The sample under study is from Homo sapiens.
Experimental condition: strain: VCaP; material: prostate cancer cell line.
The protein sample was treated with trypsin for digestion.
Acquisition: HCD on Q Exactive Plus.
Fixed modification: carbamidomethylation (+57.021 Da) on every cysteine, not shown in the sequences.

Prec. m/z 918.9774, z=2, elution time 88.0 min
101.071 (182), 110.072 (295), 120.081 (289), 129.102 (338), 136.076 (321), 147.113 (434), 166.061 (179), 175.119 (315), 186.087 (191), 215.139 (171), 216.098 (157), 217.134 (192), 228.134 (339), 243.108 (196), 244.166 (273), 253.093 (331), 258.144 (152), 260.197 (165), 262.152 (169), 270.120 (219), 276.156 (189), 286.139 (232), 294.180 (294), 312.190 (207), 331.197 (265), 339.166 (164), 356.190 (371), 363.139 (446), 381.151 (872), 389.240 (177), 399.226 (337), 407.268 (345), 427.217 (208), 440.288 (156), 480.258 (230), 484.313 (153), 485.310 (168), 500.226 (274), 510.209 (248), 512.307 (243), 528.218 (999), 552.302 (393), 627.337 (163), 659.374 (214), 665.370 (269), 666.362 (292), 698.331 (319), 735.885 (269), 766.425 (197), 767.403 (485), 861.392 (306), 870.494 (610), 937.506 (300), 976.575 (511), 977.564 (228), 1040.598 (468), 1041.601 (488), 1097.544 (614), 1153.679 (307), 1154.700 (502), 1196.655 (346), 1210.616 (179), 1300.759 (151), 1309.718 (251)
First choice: (+27.99)-HSQFIGYPITLYLEK
Posterior probability: 50%
Other possibilities: (+27.99)-HSQFLGYPITLYLEK (confidence 30%)
Leucine and isoleucine cannot be told apart here.
Matched peaks for the leading candidate:
b(4)	528.218
b(3)	381.151
y(8)	976.575
b(3)-H2O	363.139
y(1)	147.113
y(4)	552.302
y(10)	1196.655
y(1)-H2O	129.102
b(2)	253.093
immonium Y	136.076
b(6)	698.331
b(7)	861.392
immonium H	110.072
internal PIT-H2O	294.180
immonium F	120.081
a(4)	500.226
b(4)-H2O	510.209
internal PIT	312.190
y(6)	766.425
y(2)	276.156
immonium Q	101.071
b(1)	166.061
y(3)	389.240
y(2)-H2O	258.144